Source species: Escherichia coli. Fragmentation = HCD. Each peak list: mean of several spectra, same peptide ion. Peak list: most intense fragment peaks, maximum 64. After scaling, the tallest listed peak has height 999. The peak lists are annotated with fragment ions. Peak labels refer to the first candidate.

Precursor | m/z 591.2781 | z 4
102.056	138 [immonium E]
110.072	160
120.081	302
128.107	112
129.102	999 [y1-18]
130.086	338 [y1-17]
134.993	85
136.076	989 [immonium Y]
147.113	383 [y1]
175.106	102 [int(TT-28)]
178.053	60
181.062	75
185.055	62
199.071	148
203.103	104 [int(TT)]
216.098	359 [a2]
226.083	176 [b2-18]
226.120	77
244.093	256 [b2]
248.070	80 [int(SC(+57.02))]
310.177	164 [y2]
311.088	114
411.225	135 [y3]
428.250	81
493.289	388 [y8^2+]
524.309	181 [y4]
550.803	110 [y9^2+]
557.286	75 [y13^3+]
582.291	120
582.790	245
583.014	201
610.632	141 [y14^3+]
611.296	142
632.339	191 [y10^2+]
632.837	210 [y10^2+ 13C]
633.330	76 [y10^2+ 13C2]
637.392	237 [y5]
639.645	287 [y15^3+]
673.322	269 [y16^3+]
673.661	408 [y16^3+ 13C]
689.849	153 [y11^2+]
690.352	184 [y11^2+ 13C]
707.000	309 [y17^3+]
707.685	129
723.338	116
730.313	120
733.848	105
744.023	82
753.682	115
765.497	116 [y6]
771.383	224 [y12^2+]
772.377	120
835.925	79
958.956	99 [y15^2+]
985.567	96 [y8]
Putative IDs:
1. NETTSC(+57.02)KYDYDGYKILTYK (prob. 99%)
Calculated mass: 2361.0835 Da | Bond coverage: 16 of 18 | Species: Escherichia coli | Stretches of unproven order: N1-E2, G12-Y13